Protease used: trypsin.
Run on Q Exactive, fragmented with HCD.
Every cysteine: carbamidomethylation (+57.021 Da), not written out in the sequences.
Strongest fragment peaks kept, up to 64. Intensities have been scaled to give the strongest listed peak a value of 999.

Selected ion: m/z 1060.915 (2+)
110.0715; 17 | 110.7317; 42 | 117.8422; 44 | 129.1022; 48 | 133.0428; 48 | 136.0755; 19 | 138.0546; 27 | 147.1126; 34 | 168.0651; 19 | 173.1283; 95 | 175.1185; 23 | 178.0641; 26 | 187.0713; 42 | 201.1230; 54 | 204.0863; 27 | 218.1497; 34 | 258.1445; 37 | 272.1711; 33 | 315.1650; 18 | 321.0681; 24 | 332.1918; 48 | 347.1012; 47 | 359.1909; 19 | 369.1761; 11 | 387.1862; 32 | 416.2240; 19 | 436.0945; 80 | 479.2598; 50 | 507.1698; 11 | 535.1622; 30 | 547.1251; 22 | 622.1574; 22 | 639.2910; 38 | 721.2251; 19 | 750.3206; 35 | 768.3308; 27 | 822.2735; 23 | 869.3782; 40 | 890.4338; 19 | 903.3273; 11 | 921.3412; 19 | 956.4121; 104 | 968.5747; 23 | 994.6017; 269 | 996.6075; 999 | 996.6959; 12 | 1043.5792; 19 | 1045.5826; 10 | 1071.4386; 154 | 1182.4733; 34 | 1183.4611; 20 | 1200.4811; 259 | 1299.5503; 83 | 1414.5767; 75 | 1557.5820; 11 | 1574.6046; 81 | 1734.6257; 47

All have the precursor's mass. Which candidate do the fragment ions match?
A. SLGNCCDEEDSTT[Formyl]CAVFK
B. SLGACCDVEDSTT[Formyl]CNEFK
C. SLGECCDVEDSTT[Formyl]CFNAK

Candidate C.

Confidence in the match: 0.90
Matched peaks: y1-H2O = 129.1022 | immonium C(cam) = 133.0428 | y1 = 147.1126 | a2 = 173.1283 | internal GE = 187.0713 | b2 = 201.1230 | y2 = 218.1497 | b3 = 258.1445 | y3-NH3 = 315.1650 | internal CC = 321.0681 | y3 = 332.1918 | internal GEC = 347.1012 | a4 = 359.1909 | b4-H2O = 369.1761 | b4 = 387.1862 | internal CCD = 436.0945 | y4 = 479.2598 | internal CCDV = 535.1622 | y5 = 639.2910 | y6-H2O = 750.3206 | y6 = 768.3308 | b7 = 822.2735 | y7 = 869.3782 | b8-H2O = 903.3273 | b8 = 921.3412 | y8 = 956.4121 | y9 = 1071.4386 | y10-H2O = 1182.4733 | y10-NH3 = 1183.4611 | y10 = 1200.4811 | y11 = 1299.5503 | y12 = 1414.5767 | y13-NH3 = 1557.5820 | y13 = 1574.6046 | y14 = 1734.6257